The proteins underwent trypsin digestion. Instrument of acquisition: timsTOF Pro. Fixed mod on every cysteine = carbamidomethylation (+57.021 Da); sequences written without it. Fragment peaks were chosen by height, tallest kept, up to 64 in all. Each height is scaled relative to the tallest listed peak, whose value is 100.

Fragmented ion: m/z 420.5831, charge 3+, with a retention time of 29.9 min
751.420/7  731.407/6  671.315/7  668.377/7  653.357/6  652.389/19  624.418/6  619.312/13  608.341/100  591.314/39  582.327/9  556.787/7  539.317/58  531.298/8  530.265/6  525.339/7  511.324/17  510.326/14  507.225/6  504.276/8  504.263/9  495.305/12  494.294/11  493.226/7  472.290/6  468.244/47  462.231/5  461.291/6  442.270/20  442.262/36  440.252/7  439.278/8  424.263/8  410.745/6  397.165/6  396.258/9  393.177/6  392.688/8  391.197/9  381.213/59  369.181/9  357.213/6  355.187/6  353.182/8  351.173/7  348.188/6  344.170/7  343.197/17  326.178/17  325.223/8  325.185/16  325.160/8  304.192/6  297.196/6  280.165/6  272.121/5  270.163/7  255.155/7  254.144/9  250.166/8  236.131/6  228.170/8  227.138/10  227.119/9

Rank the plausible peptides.
VKVDPINIYAK (confidence 0.95)

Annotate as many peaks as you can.
b2 = 228.170, b5^2 = 270.163, internal-PIN = 325.185, internal-KVD = 343.197, y3 = 381.213, internal-NIY = 391.197, internal-KVDP = 440.252, b4 = 442.270, internal-NIYA = 462.231, y4 = 494.294, a5 = 511.324, b5 = 539.317, y5-NH3 = 591.314, y5 = 608.341